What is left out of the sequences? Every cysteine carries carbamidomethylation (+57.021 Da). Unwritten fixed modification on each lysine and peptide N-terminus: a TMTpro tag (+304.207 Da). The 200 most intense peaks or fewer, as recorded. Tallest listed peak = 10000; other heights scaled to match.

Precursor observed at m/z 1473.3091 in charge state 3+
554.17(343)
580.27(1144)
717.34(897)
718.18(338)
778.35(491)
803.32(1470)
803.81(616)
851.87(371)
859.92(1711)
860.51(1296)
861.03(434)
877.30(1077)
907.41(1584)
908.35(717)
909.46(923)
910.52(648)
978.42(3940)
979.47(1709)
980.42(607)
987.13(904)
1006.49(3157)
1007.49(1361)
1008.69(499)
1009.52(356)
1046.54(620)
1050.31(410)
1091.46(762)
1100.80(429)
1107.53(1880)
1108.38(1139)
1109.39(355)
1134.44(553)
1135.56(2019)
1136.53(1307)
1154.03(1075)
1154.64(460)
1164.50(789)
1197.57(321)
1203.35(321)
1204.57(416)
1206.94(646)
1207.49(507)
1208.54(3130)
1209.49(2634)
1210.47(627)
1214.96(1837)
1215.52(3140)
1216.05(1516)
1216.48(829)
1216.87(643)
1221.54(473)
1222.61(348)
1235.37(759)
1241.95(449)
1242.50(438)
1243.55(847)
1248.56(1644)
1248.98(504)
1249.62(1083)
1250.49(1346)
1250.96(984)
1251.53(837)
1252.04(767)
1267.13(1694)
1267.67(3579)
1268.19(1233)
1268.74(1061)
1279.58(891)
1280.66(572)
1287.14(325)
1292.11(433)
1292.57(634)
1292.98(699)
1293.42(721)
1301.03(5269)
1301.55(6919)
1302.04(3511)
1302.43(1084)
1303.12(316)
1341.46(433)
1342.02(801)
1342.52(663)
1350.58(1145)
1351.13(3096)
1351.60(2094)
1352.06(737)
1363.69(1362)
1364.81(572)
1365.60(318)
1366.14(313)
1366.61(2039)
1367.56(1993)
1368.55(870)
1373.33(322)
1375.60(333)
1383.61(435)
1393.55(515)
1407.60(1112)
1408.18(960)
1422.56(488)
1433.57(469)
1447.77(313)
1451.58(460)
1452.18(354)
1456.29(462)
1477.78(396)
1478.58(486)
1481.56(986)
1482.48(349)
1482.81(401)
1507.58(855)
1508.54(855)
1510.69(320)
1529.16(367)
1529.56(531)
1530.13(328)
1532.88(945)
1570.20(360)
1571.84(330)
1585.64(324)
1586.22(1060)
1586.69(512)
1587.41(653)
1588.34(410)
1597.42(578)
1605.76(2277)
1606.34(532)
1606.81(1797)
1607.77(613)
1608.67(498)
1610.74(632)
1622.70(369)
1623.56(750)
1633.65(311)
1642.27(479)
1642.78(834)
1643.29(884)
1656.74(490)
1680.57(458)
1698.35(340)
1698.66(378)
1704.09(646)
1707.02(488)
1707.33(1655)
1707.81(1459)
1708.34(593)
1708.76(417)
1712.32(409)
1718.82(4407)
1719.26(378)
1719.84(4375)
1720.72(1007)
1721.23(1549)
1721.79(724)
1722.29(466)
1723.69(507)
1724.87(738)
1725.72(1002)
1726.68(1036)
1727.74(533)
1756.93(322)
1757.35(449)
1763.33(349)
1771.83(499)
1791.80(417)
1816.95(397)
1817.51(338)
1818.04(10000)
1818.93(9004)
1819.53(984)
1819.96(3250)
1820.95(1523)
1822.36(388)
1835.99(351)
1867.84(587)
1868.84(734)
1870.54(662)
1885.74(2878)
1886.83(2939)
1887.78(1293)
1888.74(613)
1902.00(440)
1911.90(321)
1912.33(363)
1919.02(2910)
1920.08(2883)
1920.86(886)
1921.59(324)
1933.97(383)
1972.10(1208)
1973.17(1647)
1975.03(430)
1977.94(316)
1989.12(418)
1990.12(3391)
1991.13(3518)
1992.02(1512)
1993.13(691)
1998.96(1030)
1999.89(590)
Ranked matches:
  CDPTEVELDNQIVTATQSNICDEDSATETCYTYDR (99%)
Formula: C174[13C]7H282N46[15N]2O74S3
Theoretical neutral mass: 4416.9117 Da
Matched intensity: 46%
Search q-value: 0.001
Source protein: Joining chain of multimeric IgA and IgM (JCHAIN, A0A5F7ZI29)
Position in protein: 150-184
Taxon: Macaca mulatta
Peak assignments: 580.27 b2, 717.34 y5, 718.18 y5 13C, 778.35 b4, 877.30 y6, 907.41 b5, 908.35 b5 13C, 978.42 y7, 979.47 y7 13C, 1006.49 b6, 1007.49 b6 13C, 1107.53 y8, 1108.38 y8 13C, 1135.56 b7, 1136.53 b7 13C, 1164.50 y19^2+, 1208.54 y9, 1209.49 y9 13C, 1214.96 y20^2+, 1248.56 b8, 1250.49 y21^2+, 1267.13 b20^2+, 1279.58 y10, 1280.66 y10 13C, 1301.03 y22^2+, 1350.58 y23^2+, 1363.69 b9, 1364.81 b9 13C, 1366.61 y11, 1367.56 y11 13C, 1407.60 y24^2+, 1477.78 b10, 1481.56 y12, 1482.48 y12 13C, 1605.76 b11, 1610.74 y13, 1642.27 y28^2+, 1718.82 b12, 1725.72 y14, 1726.68 y14 13C, 1818.04 b13, 1818.93 b13 13C, 1885.74 y15, 1886.83 y15 13C, 1902.00 b14-17, 1919.02 b14, 1972.10 b15-18, 1973.17 b15-18 13C, 1990.12 b15, 1991.13 b15 13C, 1998.96 y16, 1999.89 y16 13C

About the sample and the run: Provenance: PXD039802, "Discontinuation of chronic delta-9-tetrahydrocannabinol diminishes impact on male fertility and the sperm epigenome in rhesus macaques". Organism of origin: Macaca mulatta. Conditions of this sample: run type: fraction series; material: seminal fluid; mixed conditions: pre-THC, moderate THC, heavy THC and post-discontinuation samples plus pooled reference. Enzyme used for proteolysis: trypsin. Which instrument? Orbitrap Fusion. MS2 resolution: low (0.5 m/z tolerance).